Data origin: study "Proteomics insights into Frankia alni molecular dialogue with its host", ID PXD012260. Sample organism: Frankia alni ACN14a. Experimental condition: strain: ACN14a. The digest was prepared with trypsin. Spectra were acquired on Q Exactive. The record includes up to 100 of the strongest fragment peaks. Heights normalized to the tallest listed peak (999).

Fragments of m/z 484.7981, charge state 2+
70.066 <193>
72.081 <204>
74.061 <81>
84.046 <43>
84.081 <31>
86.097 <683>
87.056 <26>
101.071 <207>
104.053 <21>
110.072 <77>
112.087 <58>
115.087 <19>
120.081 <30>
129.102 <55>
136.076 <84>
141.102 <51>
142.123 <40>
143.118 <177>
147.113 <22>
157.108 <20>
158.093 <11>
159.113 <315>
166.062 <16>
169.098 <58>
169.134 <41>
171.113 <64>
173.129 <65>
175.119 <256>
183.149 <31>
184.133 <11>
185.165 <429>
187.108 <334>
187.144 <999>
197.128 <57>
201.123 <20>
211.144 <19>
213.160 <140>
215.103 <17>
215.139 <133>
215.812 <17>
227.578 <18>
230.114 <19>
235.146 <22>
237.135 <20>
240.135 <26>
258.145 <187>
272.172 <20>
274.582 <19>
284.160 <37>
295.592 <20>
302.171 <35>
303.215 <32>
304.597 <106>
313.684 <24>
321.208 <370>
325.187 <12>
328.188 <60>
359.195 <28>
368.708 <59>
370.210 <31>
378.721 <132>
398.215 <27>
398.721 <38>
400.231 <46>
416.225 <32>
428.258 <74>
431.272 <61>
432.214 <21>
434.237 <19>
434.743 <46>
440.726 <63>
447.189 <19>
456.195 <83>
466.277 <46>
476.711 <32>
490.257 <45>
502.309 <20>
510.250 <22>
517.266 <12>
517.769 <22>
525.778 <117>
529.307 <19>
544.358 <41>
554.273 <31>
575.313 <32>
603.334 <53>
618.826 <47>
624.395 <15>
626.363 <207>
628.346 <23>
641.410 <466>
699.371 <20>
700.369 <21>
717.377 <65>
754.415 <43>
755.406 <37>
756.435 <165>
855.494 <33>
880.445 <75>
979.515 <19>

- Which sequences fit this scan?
  IVDPLKQR (secure)

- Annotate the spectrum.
  70.066 (Imm-P) | 72.081 (Imm-V) | 84.046 (Imm-Q-NH3) | 84.081 (Imm-K-NH3) | 86.097 (Imm-L/I) | 101.071 (Imm-Q) | 112.087 (Imm-R-NH3) | 157.108 (y1-H2O) | 158.093 (y1-NH3) | 175.119 (y1) | 185.165 (a2) | 213.160 (b2) | 321.208 (y5²⁺) | 328.188 (b3) | 370.210 (y6-NH3²⁺) | 378.721 (y6²⁺) | 428.258 (y7²⁺) | 431.272 (y3) | 544.358 (y4) | 641.410 (y5) | 756.435 (y6)

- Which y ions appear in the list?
  y1, y3, y4, y5, y6 and y7.

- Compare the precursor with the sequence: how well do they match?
  Compared with the calculated m/z (484.7980), the error amounts to +0.2 ppm.

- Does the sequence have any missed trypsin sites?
  The sequence shows 1: after K6.

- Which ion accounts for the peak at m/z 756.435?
  The identity of the m/z 756.435 peak is y6: the last 6 residues (DPLKQR), charge 1+.